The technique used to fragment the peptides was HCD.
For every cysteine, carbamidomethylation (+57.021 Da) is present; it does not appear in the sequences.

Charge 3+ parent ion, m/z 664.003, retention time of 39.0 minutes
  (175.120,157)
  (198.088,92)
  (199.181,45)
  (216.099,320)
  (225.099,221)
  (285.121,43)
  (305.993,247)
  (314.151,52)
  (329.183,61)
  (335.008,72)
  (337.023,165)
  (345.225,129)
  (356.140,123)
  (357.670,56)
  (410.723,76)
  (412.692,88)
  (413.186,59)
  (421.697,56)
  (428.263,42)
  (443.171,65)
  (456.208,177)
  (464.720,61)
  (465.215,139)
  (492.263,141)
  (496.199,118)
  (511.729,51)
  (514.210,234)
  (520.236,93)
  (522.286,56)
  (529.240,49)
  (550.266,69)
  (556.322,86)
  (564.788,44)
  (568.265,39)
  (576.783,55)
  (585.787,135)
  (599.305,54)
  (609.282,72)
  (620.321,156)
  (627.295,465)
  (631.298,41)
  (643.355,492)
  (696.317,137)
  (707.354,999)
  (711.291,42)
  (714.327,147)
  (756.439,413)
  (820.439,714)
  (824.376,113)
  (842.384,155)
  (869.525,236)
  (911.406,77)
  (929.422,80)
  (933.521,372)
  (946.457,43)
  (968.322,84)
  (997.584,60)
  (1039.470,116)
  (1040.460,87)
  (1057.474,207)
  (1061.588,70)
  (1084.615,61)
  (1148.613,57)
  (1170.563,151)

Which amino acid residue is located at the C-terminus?
R = arginine.

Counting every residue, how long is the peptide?
Residues: 18.

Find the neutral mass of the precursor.
1988.987 Da = 3 × (m/z − 1.00728).

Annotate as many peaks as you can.
175.120 → y1
198.088 → int. SQ-H2O
216.099 → int. SQ
225.099 → b2
314.151 → b6(2+)
329.183 → int. LSQ
345.225 → y3
356.140 → b3
357.670 → b7(2+)
410.723 → y7(2+)
412.692 → b8-H2O(2+)
413.186 → b8-NH3(2+)
421.697 → b8(2+)
428.263 → y4-CH4SO
443.171 → b4
456.208 → b9-H2O(2+)
465.215 → b9(2+)
492.263 → y4
496.199 → b5-H2O
514.210 → b5
520.236 → b10-H2O(2+)
522.286 → y9-H2O(2+)
529.240 → b10(2+)
556.322 → y5-CH4SO
576.783 → b11-H2O(2+)
585.787 → b11(2+)
609.282 → b6-H2O
620.321 → y5
627.295 → b6
643.355 → y6-CH4SO
696.317 → b7-H2O
707.354 → y6
714.327 → b7
756.439 → y7-CH4SO
820.439 → y7
824.376 → b8-H2O
842.384 → b8
869.525 → y8-CH4SO
911.406 → b9-H2O
929.422 → b9
933.521 → y8
997.584 → y9-CH4SO
1039.470 → b10-H2O
1040.460 → b10-NH3
1057.474 → b10
1061.588 → y9
1084.615 → y10-CH4SO
1148.613 → y10
1170.563 → b11

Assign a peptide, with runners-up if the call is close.
SHMSALSQSQLISQM(ox)GIR
ID confidence: 99%

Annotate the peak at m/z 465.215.
m/z 465.215 is due to b9(2+), that is, the first 9 residues (SHMSALSQS), charge 2+.